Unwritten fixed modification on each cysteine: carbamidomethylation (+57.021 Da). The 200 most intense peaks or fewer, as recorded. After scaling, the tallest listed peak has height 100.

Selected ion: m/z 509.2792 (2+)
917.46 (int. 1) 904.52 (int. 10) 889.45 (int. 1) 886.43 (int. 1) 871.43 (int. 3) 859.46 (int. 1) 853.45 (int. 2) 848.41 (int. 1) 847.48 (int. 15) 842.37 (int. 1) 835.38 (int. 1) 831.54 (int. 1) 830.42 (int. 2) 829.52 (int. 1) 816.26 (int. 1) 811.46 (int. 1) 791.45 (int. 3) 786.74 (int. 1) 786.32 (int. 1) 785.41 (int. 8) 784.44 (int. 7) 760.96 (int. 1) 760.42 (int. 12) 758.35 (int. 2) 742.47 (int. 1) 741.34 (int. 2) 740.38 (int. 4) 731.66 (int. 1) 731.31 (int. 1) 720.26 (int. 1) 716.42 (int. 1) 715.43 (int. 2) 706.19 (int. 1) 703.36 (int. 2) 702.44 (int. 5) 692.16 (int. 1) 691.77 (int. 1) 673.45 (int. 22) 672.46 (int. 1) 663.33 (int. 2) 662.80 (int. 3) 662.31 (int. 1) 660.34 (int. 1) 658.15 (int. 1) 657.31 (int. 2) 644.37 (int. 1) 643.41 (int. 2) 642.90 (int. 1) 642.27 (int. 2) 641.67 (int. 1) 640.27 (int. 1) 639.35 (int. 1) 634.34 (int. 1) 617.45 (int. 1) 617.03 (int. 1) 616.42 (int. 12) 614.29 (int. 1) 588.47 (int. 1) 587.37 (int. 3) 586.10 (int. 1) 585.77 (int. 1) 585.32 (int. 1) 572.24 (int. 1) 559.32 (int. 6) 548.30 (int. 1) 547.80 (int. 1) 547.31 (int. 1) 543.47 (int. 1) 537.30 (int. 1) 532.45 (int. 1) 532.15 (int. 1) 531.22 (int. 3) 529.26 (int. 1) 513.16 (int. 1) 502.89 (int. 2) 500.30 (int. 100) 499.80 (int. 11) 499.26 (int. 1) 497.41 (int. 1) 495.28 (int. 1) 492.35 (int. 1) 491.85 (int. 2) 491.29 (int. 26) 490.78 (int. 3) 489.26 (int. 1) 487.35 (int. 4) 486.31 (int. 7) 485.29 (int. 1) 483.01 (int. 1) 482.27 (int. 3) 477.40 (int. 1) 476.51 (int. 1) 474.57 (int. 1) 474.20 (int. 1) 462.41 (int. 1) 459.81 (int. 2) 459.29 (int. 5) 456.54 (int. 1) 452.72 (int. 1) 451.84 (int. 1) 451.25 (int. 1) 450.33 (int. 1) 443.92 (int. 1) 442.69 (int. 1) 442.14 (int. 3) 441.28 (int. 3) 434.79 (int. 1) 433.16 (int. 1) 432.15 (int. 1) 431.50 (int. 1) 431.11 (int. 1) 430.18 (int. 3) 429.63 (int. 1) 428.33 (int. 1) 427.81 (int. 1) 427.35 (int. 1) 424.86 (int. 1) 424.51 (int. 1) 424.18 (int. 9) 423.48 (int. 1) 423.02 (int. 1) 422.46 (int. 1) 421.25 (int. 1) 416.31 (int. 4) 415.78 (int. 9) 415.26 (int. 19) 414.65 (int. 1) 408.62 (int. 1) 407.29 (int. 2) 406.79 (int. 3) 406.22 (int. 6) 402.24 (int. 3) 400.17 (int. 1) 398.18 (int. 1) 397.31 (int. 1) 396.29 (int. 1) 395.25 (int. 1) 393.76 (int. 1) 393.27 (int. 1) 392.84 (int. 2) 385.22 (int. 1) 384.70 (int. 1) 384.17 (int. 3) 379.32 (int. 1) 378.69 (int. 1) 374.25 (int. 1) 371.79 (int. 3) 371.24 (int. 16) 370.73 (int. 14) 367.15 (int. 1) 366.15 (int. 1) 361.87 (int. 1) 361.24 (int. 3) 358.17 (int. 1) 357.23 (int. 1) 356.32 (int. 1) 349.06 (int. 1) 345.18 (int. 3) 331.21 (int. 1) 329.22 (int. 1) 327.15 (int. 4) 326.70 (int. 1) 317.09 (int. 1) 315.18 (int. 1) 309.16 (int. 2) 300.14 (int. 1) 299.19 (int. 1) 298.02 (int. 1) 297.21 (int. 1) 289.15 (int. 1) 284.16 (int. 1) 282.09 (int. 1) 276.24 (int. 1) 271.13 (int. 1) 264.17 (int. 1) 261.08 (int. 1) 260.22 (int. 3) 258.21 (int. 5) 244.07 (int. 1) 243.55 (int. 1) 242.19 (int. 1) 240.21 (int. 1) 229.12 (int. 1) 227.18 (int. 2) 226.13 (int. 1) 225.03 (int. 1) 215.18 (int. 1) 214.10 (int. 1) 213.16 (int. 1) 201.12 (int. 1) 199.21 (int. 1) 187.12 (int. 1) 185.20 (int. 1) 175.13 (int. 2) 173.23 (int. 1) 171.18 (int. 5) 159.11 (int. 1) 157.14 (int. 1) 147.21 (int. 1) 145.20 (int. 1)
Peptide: LGSSGGPTTLK (prob. 99%)
Mods: none
Elemental formula: C43H76N12O16
Precursor error: -6.3 ppm
Intensity explained: 50%
Bond coverage: 9 of 10
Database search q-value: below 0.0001
Protein: Uncharacterized protein (AB1Y20_004999, A0AB34J3E7)
Residues: 323-333
Taxon: Prymnesium parvum
Order not fixed by the main ion series: P7-T8
Fragment assignments:
500.30 → precursor-H2O²⁺
673.45 → y7
415.26 → y9-H2O²⁺
847.48 → y9
760.42 → y8
616.42 → y6
904.52 → y10
424.18 → y9²⁺
559.32 → y5
171.18 → b2
459.29 → b6
258.21 → b3
327.15 → b4-H2O
740.38 → b9-H2O
384.17 → b5-H2O
361.24 → y3
441.28 → b6-H2O
402.24 → b5
260.22 → y2
345.18 → b4
871.43 → b10
741.34 → b9-H2O 13C
853.45 → b10-H2O
830.42 → y9-NH3
758.35 → b9
831.54 → y9-NH3 13C
848.41 → y9 13C

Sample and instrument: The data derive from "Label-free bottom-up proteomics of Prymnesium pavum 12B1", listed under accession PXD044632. Source species: Prymnesium parvum. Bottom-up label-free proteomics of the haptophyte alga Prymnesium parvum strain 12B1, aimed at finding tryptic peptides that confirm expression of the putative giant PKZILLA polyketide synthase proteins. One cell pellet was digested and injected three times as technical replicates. Sample conditions: strain: 12B1; material: lyophilized cell pellet; extract: tryptic peptides (urea/SDS lysate). The enzyme used for digestion was trypsin. Which instrument and fragmentation? Orbitrap Fusion and CID. Fragment tolerance: 0.5 m/z.